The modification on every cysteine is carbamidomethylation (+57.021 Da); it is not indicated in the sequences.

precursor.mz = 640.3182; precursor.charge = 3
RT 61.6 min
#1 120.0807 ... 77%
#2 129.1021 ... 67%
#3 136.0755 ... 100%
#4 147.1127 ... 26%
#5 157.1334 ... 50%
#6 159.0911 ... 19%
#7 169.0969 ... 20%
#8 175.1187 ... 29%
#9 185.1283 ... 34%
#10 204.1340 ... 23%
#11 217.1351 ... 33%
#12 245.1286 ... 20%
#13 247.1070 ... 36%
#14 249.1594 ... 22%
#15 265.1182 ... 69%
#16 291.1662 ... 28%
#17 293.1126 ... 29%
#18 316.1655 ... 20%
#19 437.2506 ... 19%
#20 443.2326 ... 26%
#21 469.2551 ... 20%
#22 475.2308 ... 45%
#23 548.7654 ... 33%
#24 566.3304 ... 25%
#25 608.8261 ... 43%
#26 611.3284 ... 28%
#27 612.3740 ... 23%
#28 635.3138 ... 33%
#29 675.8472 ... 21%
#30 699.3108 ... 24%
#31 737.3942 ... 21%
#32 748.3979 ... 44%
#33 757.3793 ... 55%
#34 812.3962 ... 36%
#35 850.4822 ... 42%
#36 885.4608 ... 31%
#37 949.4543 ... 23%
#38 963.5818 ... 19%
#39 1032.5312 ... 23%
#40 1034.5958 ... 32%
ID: EYIYENGEKIEIFSGK, fairly confident, 90%
Mods: none
Precursor mass error: -1.7 ppm
Cleavages seen: 7 of 15
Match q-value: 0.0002
Protein match: Uncharacterized protein (Ferpe_0365, H9UAG2)
Residues: 73-88
Taxon: Fervidobacterium pennivorans
Assignments:
120.0807: imm. F
129.1021: y1-H2O
136.0755: imm. Y
147.1127: y1
204.1340: y2
265.1182: a2
291.1662: y3
293.1126: b2
611.3284: y11++
675.8472: y12++
757.3793: y13++

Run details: Source species: Fervidobacterium pennivorans DSM 9078. Peptides were generated by digestion with trypsin. Instrument for these spectra: Orbitrap Exploris 480.